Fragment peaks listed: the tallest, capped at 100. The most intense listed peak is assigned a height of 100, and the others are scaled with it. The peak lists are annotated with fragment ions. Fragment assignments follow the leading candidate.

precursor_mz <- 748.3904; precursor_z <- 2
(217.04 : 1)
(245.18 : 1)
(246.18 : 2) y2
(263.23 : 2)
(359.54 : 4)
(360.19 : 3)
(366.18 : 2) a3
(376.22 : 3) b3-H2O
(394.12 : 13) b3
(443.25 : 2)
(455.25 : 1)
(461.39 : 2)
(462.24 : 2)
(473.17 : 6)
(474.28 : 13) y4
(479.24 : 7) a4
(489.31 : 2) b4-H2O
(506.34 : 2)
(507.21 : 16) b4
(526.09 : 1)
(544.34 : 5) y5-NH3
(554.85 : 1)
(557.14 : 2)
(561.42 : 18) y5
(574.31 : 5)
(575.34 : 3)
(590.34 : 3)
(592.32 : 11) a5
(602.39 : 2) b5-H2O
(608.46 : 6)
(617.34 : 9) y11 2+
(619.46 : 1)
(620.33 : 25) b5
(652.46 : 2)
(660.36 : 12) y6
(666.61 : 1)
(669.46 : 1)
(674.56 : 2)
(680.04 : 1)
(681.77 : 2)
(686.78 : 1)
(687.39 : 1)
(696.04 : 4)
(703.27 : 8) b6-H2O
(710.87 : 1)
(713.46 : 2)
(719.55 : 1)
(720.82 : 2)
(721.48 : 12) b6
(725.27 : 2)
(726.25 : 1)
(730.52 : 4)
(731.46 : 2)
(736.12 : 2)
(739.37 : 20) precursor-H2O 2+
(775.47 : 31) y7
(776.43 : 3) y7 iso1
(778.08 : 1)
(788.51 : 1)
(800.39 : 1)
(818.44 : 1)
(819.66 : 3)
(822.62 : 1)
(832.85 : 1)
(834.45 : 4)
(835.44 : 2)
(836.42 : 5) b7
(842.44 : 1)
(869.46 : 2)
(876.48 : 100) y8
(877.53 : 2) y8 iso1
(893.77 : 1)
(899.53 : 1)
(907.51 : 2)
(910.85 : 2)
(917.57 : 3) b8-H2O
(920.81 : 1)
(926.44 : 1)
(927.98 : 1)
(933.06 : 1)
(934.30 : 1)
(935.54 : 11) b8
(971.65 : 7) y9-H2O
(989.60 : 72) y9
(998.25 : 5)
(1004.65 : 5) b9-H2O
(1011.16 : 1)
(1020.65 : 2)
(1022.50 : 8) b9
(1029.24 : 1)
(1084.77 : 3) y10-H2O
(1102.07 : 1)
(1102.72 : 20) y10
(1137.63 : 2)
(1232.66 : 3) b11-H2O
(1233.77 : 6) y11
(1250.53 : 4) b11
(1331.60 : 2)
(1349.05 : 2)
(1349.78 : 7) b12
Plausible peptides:
1) FDMLLTDVSDIVK (prob. 99%)
Mods: none
Elemental formula: C67H110N14O22S
Calculated monoisotopic mass: 1494.7640 Da
Intensity explained: 78%
Bonds covered: 10 of 12
Protein match: Aspartate--tRNA(Asp/Asn) ligase (aspS, O32038)
Location: 295-307
Measured neutral mass: 1494.766 Da
Order taken from the database: F1-D2, D10-I11

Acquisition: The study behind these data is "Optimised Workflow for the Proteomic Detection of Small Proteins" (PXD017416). Sample origin: Bacillus subtilis subsp. subtilis str. 168. Conditions of this sample: strain: 168 trp+; material: cells; extract: trypsin digest; method: LTQ Orbitrap Elite, CID. The proteins were cleaved with trypsin. Fragmentation used: CID. The fragment scans are low resolution (about ±0.5 m/z).